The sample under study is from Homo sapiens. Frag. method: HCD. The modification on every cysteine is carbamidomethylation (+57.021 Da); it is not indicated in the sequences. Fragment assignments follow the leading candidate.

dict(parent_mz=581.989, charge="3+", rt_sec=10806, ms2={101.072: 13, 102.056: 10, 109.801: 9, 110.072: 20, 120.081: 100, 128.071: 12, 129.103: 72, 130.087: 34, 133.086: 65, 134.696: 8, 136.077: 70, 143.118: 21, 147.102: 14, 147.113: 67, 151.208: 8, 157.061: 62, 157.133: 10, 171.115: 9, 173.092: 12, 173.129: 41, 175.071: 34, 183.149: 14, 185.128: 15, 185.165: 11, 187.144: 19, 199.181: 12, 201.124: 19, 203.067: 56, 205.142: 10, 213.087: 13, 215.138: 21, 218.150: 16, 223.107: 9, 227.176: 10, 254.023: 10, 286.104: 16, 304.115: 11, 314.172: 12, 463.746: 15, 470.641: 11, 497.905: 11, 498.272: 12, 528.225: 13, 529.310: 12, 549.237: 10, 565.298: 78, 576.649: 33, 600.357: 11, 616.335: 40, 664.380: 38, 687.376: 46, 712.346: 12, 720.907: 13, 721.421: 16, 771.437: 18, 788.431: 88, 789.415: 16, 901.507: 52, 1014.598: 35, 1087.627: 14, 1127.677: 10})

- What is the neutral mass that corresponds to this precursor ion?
  Taking the proton mass 1.00728 off the m/z and then multiplying by 3 gives 1742.945 Da.

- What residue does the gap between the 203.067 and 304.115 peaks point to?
  The observed gap, 101.048, agrees with the residue mass of threonine (T), 101.048.

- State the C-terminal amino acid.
  That is lysine (K).

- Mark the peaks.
  147.113 → y1
529.310 → y4
616.335 → y5
687.376 → y6
788.431 → y7
901.507 → y8
1014.598 → y9
1127.677 → y10
664.380 → y12++
771.437 → y14++
203.067 → b2
304.115 → b3
129.103 → y1-H2O
130.087 → y1-NH3
286.104 → b3-H2O
528.225 → b5-H2O
712.346 → b7-H2O
175.071 → a2
314.172 → int LEA
102.056 → immonium E

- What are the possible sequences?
  SDTLEALLLTASERPK (almost certain, 99%)